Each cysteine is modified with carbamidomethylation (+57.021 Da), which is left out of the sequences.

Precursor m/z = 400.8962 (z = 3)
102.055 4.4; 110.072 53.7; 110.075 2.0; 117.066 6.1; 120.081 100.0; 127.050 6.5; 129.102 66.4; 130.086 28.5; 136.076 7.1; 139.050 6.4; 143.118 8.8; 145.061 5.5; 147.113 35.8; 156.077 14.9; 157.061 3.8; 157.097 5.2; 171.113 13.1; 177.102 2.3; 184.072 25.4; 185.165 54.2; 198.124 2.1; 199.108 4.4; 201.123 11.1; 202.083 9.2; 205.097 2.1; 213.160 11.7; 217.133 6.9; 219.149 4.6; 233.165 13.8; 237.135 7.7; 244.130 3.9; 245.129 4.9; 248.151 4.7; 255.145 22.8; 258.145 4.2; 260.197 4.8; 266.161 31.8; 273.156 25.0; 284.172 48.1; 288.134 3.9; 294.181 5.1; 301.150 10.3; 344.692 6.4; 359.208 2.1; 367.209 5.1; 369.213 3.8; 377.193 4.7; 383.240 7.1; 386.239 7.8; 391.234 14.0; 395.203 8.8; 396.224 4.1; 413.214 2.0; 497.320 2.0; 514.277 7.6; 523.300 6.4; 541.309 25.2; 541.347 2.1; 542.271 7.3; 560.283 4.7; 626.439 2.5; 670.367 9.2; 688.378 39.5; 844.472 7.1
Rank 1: VLGSGVFGTVHK (confidence 0.99)
Modifications: none | Error: +0.4 ppm | Taxon: Mus musculus | Precursor neutral mass: 1199.667 Da | Residues the ladder does not order: V1-L2, G3-S4, G5-V6, G8-T9
Fragment assignments: {"immonium H": 110.072, "internal GS-CO": 117.066, "immonium F": 120.081, "internal GS-H2O": 127.050, "y1-H2O": 129.102, "y1-NH3": 130.086, "internal LG-CO": 143.118, "internal GS": 145.061, "y1": 147.113, "internal GV": 157.097, "internal LG": 171.113, "internal FG-CO": 177.102, "internal GSG-H2O": 184.072, "a2": 185.165, "internal TV": 201.123, "internal GSG": 202.083, "internal FG": 205.097, "b2": 213.160, "internal VH": 237.135, "internal SGV": 244.130, "internal LGS": 258.145, "y2-H2O": 266.161, "y2": 284.172, "internal GSGV": 301.150, "y6++": 344.692, "y3": 383.240, "internal GTVH": 395.203, "b5-H2O": 396.224, "y5-H2O": 523.300, "y5": 541.309, "y6-H2O": 670.367, "y6": 688.378, "y8": 844.472}

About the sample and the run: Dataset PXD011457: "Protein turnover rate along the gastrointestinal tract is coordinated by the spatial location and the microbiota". Species: Mus musculus. The study measures protein turnover and expression of intestinal epithelial cell proteins in mice by in vivo stable isotope labelling over time. Five intestinal segments are compared, and germ-free mice are compared with conventionally raised mice. Sample conditions: fraction: SAX fraction pH 11. Digested with trypsin. Tandem mass spectra were obtained by HCD.